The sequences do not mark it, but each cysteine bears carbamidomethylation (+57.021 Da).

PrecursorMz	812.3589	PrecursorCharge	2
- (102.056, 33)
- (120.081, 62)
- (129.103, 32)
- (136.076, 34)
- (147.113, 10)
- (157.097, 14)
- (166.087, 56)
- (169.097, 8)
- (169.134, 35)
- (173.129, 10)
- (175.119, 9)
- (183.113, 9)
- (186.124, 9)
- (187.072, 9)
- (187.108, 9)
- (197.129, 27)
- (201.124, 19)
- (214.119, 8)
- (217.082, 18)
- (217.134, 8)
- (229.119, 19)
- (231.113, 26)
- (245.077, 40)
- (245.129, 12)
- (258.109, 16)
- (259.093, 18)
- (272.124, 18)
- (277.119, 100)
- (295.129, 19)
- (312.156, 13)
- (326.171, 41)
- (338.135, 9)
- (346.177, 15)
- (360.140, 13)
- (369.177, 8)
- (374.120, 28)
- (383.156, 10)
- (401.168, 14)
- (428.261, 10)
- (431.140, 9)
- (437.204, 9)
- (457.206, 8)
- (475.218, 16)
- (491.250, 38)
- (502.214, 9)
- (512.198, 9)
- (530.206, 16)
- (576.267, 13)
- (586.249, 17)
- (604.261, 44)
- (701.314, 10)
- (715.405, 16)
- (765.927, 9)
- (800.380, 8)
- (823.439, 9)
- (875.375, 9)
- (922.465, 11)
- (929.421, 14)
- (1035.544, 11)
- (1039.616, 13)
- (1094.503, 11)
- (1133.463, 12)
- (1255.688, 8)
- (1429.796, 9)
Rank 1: GVDEEPFTEEPVEF
Reliability: confident
Modified residues: none; Elemental formula: C73H102N14O28; Precursor mass error: +2.7 ppm; From protein: Filamin-A-like (LOC116305872, A0A6P8IWE9); Protein positions: 1334-1347; Precursor neutral mass: 1622.703 Da; Cleavage: one end was not made by the enzyme; Residues the ladder does not order: G1-V2, P6-T8, P11-V12
Marked peaks: y2-H2O at 277.119 | F immonium at 120.081 | y1 at 166.087 | int. PFTEE at 604.261 | int. EPV at 326.171 | y4 at 491.250 | E immonium at 102.056 | a2 at 129.103 | int. DEE at 374.120 | y2 at 295.129 | b3 at 272.124 | int. EPFT at 475.218 | b5 at 530.206 | int. PFT at 346.177 | b4 at 401.168 | b2 at 157.097 | int. TEE at 360.140 | b10 at 1133.463 | y9 at 1094.503 | b4-H2O at 383.156 | int. PFTEEP at 701.314 | a5 at 502.214 | b8 at 875.375 | b5-H2O at 512.198

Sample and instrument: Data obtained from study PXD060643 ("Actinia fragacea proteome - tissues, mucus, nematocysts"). The sample is from Actinia fragacea. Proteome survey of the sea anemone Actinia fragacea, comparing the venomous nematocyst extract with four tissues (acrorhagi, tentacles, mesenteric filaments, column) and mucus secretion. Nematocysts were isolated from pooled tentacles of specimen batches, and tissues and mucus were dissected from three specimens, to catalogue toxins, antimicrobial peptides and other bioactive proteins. Proteins were digested with trypsin. Instrument: Q Exactive HF; fragmentation: HCD.